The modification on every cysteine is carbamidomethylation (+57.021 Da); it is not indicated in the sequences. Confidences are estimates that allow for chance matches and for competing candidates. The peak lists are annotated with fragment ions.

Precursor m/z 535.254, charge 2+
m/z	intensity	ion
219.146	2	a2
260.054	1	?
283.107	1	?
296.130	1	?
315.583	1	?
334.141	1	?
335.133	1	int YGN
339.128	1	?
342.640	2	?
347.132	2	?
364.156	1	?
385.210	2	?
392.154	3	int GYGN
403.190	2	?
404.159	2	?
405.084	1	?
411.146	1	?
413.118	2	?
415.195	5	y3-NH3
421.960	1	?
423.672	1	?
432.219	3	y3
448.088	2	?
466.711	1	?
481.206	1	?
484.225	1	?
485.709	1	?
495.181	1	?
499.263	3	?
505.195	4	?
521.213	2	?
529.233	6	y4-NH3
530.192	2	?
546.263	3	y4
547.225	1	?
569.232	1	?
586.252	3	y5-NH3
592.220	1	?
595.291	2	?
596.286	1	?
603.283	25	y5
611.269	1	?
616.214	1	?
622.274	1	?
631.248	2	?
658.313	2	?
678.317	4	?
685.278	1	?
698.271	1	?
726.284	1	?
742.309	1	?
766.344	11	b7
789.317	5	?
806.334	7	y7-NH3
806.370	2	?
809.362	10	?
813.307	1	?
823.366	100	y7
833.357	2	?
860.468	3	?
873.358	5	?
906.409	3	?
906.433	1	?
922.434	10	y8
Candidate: FVGYGNQER 99%
Modifications: none | Molecular formula: C47H68N14O15 | Intensity explained: 64% | Bond coverage: 6 of 8 | Protein match: Galectin-3-binding protein A-like (LOC113047550, A0A6P6JXY7) | Protein positions: 527-535 | Order not fixed by the main ion series: G3-Y4, E8-R9

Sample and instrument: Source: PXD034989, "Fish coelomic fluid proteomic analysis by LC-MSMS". enzyme=trypsin. Measurements were performed with timsTOF Pro as the instrument.